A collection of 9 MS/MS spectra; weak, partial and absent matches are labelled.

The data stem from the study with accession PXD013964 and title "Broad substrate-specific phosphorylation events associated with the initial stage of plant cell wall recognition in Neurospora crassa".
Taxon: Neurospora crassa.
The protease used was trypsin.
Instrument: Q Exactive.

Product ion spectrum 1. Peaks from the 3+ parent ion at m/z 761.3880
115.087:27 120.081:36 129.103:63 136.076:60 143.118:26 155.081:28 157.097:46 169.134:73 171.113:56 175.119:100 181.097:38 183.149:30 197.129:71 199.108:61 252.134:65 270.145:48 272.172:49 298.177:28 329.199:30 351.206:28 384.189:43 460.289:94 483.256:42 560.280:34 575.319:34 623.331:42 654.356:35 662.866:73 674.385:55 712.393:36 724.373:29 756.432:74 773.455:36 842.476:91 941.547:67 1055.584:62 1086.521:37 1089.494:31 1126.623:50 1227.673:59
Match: LTGMAMRVPTANVS[Phospho]VVDLTAR
Reliability: 99%
PTMs: phosphorylation on S14 | Precursor error: +4.3 ppm | Share of listed intensity explained: 65% | Bonds covered: 5 of 20 | Observed mass: 2281.142 Da
Peak identities:
171.113  int. PT-CO
175.119  y1
181.097  int. PT-H2O
197.129  b2-H2O
199.108  int. PT
252.134  int. PTA-H2O
270.145  int. PTA
298.177  int. VPT
384.189  int. PTAN
460.289  y4
483.256  int. PTANV
575.319  y5
662.866  y13-H3PO4(2+)
674.385  y6
712.393  y14-H3PO4(2+)
756.432  y7-NH3
773.455  y7
842.476  y8-H3PO4
941.547  y9-H3PO4
1055.584  y10-H3PO4
1126.623  y11-H3PO4
1227.673  y12-H3PO4

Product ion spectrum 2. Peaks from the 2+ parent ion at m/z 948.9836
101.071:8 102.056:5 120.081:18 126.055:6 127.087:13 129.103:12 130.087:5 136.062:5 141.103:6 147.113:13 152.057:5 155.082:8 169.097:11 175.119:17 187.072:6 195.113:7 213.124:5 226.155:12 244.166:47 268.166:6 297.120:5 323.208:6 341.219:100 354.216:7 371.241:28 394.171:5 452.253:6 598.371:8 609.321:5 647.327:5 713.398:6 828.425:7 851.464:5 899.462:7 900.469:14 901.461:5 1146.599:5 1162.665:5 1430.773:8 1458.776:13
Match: [Acetyl]-ANSPLVARPT[Phospho]DALQPPK
Reliability: 50%
Other possibilities: [Acetyl]-ANS[Phospho]PLVARPTDALQPPK - 40%
Positional isomers that this scan does not fully resolve.
Observed mass: 1895.953 Da
Peak identities (top candidate):
101.071  imm. Q
129.103  y1-H2O
130.087  y1-NH3
147.113  y1
187.072  int. DA
195.113  int. PP
226.155  y2-H2O
244.166  y2
297.120  b3-H2O
323.208  y3-H2O
341.219  y3
394.171  b4-H2O
452.253  y4-NH3
609.321  b12-H3PO4(2+)
851.464  b8
1146.599  b11-H3PO4
1458.776  b14-H3PO4

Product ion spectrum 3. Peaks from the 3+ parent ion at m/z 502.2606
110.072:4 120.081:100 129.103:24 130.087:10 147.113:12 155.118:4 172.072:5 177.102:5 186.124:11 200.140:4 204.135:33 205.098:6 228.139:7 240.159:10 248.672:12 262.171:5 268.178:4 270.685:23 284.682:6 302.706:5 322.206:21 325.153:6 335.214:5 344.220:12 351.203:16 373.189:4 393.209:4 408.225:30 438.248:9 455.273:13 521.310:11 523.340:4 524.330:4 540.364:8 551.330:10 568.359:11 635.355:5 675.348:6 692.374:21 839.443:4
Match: KRTS[Phospho]IFGNLGFGK
Reliability: 75%
Other possibilities: KRT[Phospho]SIFGNLGFGK - 25%
Positional isomers that this scan does not fully resolve.
Observed mass: 1503.760 Da
Peak identities (top candidate):
120.081  imm. F
129.103  y1-H2O
130.087  y1-NH3
147.113  y1
172.072  int. GN
177.102  int. FG-CO
186.124  y2-H2O
204.135  y2
205.098  int. FG
228.139  b4-H3PO4(2+)
268.178  b2-NH3
284.682  b5-H3PO4(2+)
351.203  y3
408.225  y4
455.273  b4-H3PO4
521.310  y5
568.359  b5-H3PO4
635.355  y6
675.348  y7-NH3
692.374  y7
839.443  y8

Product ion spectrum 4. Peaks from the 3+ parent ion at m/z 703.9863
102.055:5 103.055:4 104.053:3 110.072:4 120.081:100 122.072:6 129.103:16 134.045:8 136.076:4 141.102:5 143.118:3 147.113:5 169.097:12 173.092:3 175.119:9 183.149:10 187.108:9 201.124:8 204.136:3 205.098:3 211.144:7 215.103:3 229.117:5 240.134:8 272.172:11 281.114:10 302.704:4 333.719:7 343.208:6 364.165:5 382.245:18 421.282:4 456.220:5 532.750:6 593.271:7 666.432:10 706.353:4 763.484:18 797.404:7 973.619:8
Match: TAVHHYT[Phospho]GTNIELGTAC[Carbamidomethyl]GK
Reliability: 45%
Other possibilities: TAVHHYTGT[Phospho]NIELGTAC[Carbamidomethyl]GK - 35%; TAVHHY[Phospho]TGTNIELGTAC[Carbamidomethyl]GK - 5%; something else - 15%
Positional isomers that this scan does not fully resolve.
Observed mass: 2108.937 Da
Peak identities (top candidate):
102.055  imm. E
110.072  imm. H
129.103  y1-H2O
136.076  imm. Y
147.113  y1
173.092  b2
187.108  y2-NH3
204.136  y2
364.165  y3
532.750  b10-H3PO4(2+)
593.271  y6
706.353  y7

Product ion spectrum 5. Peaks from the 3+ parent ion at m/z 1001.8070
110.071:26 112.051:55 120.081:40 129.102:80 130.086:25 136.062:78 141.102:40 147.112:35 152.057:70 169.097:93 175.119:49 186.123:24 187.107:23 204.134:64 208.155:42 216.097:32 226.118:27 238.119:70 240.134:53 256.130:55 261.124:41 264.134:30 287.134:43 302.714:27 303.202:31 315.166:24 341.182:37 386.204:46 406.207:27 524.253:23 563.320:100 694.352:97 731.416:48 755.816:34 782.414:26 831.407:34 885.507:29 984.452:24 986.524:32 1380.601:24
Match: ASGAVVGSGTNSPAPASPAAAES[Phospho]PASPAPYVGK
Reliability: 55%
Other possibilities: ASGAVVGSGTNS[Phospho]PAPASPAAAESPASPAPYVGK - 20%; ASGAVVGSGTNSPAPAS[Phospho]PAAAESPASPAPYVGK - 5%; something else - 20%
Positional isomers that this scan does not fully resolve.
Observed mass: 3002.399 Da
Peak identities (top candidate):
129.102  y1-H2O
130.086  y1-NH3
147.112  y1
186.123  y2-H2O
187.107  y2-NH3
204.134  y2
216.097  b3
238.119  int. SPA-H2O
240.134  int. APA
256.130  int. SPA
287.134  b4
303.202  y3
315.166  int. SGAV
386.204  b5
563.320  y5
731.416  y7
986.524  y10

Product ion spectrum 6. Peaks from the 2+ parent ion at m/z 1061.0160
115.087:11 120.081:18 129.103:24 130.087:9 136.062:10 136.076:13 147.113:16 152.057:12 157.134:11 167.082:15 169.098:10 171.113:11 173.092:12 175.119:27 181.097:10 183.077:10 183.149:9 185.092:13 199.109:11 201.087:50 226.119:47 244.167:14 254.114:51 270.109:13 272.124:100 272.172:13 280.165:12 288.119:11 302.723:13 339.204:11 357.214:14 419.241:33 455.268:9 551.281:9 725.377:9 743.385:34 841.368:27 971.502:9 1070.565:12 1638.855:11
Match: EAAIPSSPTVVEVPASS[Phospho]PFR
Reliability: 75%
Other possibilities: EAAIPSSPTVVEVPAS[Phospho]SPFR - 15%
Positional isomers that this scan does not fully resolve.
Observed mass: 2120.017 Da
Peak identities (top candidate):
120.081  imm. F
167.082  int. PS-H2O
169.098  int. PA
171.113  int. PT-CO
173.092  a2
175.119  y1
181.097  int. PT-H2O
183.077  b2-H2O
185.092  int. PS
199.109  int. PT
201.087  b2
254.114  b3-H2O
272.124  b3
419.241  y3
551.281  b6-H2O
743.385  y7-H3PO4
841.368  y7
971.502  y9-H3PO4
1070.565  y10-H3PO4
1638.855  y16-H3PO4

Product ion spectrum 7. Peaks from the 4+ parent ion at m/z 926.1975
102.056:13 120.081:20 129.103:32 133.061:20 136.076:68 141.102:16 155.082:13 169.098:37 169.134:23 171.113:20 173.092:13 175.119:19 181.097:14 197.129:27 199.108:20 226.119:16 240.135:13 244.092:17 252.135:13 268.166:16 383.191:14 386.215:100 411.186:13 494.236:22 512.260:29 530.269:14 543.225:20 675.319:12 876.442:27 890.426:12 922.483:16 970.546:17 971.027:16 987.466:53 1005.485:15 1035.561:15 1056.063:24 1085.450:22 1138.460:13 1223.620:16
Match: KPQTPQGGAGLPGRPVQQAAGGGYGGGATPTNYGS[Phospho]PGGR
Reliability: 80%
Other possibilities: KPQTPQGGAGLPGRPVQQAAGGGYGGGATPT[Phospho]NYGSPGGR - 10%
Positional isomers that this scan does not fully resolve.
Observed mass: 3700.761 Da
Peak identities (top candidate):
136.076  imm. Y
155.082  int. PG
169.098  b3-NH3(2+)
169.134  int. PV-CO
171.113  int. GL
173.092  int. AT
175.119  y1
181.097  int. TP-H2O
197.129  int. PV
199.108  int. TP
226.119  int. PQ
268.166  int. GLP
386.215  y4
494.236  y10-H3PO4(2+)
512.260  y6-H3PO4
543.225  y10(2+)
675.319  y7-H3PO4
890.426  y9-H3PO4
922.483  b10
970.546  b20(2+)
987.466  y10-H3PO4
1035.561  b11
1056.063  b23(2+)
1085.450  y10

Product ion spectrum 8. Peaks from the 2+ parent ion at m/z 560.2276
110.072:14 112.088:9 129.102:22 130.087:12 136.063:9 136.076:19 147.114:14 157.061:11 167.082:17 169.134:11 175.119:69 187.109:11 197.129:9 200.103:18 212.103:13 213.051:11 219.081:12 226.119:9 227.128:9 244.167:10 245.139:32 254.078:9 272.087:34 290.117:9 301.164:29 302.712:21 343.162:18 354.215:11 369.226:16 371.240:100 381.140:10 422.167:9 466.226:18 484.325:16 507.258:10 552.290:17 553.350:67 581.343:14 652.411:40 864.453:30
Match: SS[Phospho]DVS[Phospho]LPVR
Reliability: 60%
Other possibilities: S[Phospho]SDVS[Phospho]LPVR - 40%
Positional isomers that this scan does not fully resolve.
Observed mass: 1118.441 Da
Peak identities (top candidate):
112.088  imm. R-NH3
157.061  b2-H3PO4
169.134  int. PV-CO
175.119  y1
197.129  int. PV
272.087  b3-H3PO4
354.215  y3-NH3
371.240  y3
484.325  y4
553.350  y5-H3PO4
652.411  y6-H3PO4

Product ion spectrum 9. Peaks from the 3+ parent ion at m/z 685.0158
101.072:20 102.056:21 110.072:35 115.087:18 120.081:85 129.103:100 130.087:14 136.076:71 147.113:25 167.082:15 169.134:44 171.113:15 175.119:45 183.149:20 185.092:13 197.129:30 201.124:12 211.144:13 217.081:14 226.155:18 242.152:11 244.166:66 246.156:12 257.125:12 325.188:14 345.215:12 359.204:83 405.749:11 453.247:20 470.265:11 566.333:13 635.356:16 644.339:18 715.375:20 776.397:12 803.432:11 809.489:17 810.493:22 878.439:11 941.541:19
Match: KAGLYDQISQAYAAVDPSR
Reliability: 90%
PTMs: none | Precursor error: -1.0 ppm | Share of listed intensity explained: 36% | Bonds covered: 6 of 18 | Observed mass: 2052.026 Da
Peak identities:
101.072  imm. Q
120.081  b3-H2O(2+)
136.076  imm. Y
175.119  y1
242.152  int. AGL
359.204  y3
644.339  y6
715.375  y7
776.397  b7
878.439  y8